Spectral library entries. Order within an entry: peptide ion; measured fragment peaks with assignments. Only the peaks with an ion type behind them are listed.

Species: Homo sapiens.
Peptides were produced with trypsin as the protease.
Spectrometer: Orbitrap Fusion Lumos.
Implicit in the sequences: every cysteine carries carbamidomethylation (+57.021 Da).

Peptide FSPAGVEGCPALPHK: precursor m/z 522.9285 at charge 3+
[
133.042: 214 C(cam) immonium
147.112: 134 y1+
207.112: 602 a2+
226.118: 195 int(PAG)
235.109: 217 b2+
256.128: 91 int(SPA)
284.170: 92 y2+
304.161: 128 a3+
325.186: 159 int(PAGV)
331.703: 427 y6++
363.213: 117 y3-H2O+
381.224: 773 y3+
444.896: 161 y13+++
454.228: 225 int(PAGVE)
494.305: 140 y4+
511.251: 77 int(PAGVEG)
565.345: 144 y5+
662.398: 1000 y6+
666.839: 113 y13++
667.341: 133 y13++ isotope
879.448: 175 y8+
1008.486: 174 y9+
1164.569: 99 y11+
]
Match confidence: almost certain, 99%

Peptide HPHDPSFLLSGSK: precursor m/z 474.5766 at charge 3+
[
129.102: 817 y1-H2O+
130.085: 204 y1-NH3+
147.112: 529 y1+
234.145: 319 y2+
235.119: 627 b2+
291.166: 196 y3+
327.143: 243 b6-H2O++
336.150: 245 b6++
354.168: 370 b3-H2O+
378.197: 980 y4+
469.191: 366 b4-H2O+
487.203: 369 b4+
491.282: 1000 y5+
604.367: 746 y6+
638.313: 219 b12++
653.276: 424 b6-H2O+
751.435: 550 y7+
838.460: 206 y8+
]
Match confidence: almost certain, 99%

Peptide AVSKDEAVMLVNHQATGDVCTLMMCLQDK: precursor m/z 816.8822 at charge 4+
[
171.112: 158 b2+
262.139: 194 y2+
372.192: 253 y3-H2O+
373.172: 227 y3-NH3+
390.199: 147 y3+
405.164: 119 int(MCL)
423.118: 120 int(MMC)
503.279: 302 y4+
630.313: 192 b6+
663.311: 657 y5+
683.328: 134 b7-H2O+
772.425: 155 a8+
794.354: 822 y6+
800.413: 556 b8+
925.394: 1000 y7+
931.452: 212 b9+
933.954: 926 b18++
974.494: 162 b19-H2O++
983.489: 343 b19++
1038.473: 270 y8+
1105.017: 271 b21-H2O++
1139.529: 343 y9+
1143.612: 230 b11+
]
Match confidence: almost certain, 99%

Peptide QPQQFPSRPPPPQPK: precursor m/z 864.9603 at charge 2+
[
147.112: 89 y1+
208.109: 281 b2-H2O+
226.118: 100 b2+
226.157: 116 y2-H2O+
244.166: 528 y2+
337.151: 170 b3-NH3+
354.177: 137 b3+
465.213: 168 b4-NH3+
566.324: 135 y5+
663.383: 108 y6+
760.446: 145 y7+
855.966: 640 precursor-H2O++
856.464: 1000 precursor-NH3++
952.481: 129 b8-NH3+
1100.638: 514 y10+
1468.748: 280 b13-NH3+
1503.812: 130 y13+
1504.823: 184 y13+ isotope
]
Match confidence: almost certain, 99%